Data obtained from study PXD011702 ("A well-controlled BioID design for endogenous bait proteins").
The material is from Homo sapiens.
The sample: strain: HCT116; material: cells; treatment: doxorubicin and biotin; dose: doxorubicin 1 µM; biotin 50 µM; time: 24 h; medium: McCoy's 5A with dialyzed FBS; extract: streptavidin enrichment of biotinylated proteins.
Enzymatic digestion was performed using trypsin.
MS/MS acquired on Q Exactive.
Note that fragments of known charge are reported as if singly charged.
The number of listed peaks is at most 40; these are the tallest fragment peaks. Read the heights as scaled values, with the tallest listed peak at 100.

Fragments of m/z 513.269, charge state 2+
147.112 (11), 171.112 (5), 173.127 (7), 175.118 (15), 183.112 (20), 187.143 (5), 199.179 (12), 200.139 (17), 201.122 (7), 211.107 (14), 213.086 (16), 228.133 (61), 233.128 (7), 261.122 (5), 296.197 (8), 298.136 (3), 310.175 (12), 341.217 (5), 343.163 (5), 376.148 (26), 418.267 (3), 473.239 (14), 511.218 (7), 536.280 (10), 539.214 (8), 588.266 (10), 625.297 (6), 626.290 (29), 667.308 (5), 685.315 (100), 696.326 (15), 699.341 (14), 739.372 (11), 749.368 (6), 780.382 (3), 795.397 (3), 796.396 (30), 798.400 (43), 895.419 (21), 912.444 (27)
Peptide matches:
- LNLPDYYK: 99%
PTMs: none; Molecular formula: C49H72N10O14; Calculated mass: 1024.5229 Da; Share of listed intensity explained: 63%; From protein: Bromodomain-containing protein 4 (BRD4, O60885); Observed mass: 1024.523 Da
Fragment matches: 147.112 = y(1)+, 310.175 = y(2)+, 473.239 = y(3)+, 588.266 = y(4)+, 685.315 = y(5)+, 343.163 = y(5)++, 798.400 = y(6)+, 912.444 = y(7)+, 228.133 = b(2)+, 341.217 = b(3)+, 667.308 = y(5)-H2O+, 895.419 = y(7)-NH3+, 211.107 = b(2)-NH3+, 200.139 = a(2)+, 213.086 = int PD, 376.148 = int PDY, 539.214 = int PDYY